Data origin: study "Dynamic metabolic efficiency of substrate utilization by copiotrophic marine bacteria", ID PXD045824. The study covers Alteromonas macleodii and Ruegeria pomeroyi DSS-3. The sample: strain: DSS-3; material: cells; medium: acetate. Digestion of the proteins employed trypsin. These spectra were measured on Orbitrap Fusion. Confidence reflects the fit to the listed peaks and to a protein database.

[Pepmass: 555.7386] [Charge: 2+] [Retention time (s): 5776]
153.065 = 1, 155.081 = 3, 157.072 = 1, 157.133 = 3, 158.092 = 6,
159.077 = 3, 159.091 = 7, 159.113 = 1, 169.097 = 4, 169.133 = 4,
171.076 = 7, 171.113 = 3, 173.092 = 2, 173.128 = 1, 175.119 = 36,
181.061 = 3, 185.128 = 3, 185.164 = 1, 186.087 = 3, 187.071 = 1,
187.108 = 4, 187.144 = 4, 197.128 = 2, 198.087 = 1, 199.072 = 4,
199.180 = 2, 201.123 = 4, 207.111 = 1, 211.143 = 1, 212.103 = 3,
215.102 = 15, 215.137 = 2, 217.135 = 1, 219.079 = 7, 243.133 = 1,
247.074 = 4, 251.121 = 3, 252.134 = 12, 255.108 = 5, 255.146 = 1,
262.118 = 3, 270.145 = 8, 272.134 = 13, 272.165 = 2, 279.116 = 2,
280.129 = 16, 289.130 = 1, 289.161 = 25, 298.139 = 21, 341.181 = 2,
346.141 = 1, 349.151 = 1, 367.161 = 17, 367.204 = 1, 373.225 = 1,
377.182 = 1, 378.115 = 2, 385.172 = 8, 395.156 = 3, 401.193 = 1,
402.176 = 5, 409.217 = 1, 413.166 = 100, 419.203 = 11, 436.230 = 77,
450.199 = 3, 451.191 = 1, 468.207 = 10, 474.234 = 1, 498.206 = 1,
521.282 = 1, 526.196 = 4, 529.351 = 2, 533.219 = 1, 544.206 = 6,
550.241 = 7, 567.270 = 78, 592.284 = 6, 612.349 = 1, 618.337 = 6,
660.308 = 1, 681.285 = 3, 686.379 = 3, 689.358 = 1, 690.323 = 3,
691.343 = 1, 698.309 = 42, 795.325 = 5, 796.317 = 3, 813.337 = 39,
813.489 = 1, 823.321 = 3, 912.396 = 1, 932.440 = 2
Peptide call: (-17.03)-QSVDMMFNR, probability 0.99
Modifications: cyclisation to pyroglutamate on the N-terminus
Calculated monoisotopic mass: 1109.4634 Da
Backbone bonds with an ion: 7 of 8
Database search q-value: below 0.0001
From protein: Glutamate dehydrogenase (SPO1743, Q5LSM4)
Residues: 11-19
Species: Ruegeria pomeroyi
Observed mass: 1109.463 Da
Fragment assignments: 413.17: b4+; 567.27: y4+; 436.23: y3+; 698.31: y5+; 813.34: y6+; 175.12: y1+; 289.16: y2+; 298.14: b3+; 280.13: b3-H2O+; 215.10: internal VD; 272.13: y2-NH3+; 419.20: y3-NH3+; 385.17: a4+; 270.15: a3+; 171.08: a2+; 219.08: internal DM-CO; 550.24: y4-NH3+; 158.09: y1-NH3+; 544.21: b5+; 795.33: y6-H2O+; 199.07: b2+; 247.07: internal DM; 169.10: internal SV-H2O; 187.11: internal SV; 526.20: b5-H2O+; 796.32: y6-NH3+; 251.12: internal MF-CO; 262.12: internal FN; 681.29: y5-NH3+; 181.06: b2-H2O+; 395.16: b4-H2O+; 279.12: internal MF; 378.12: internal DMM; 159.11: internal SV-CO; 346.14: internal VDM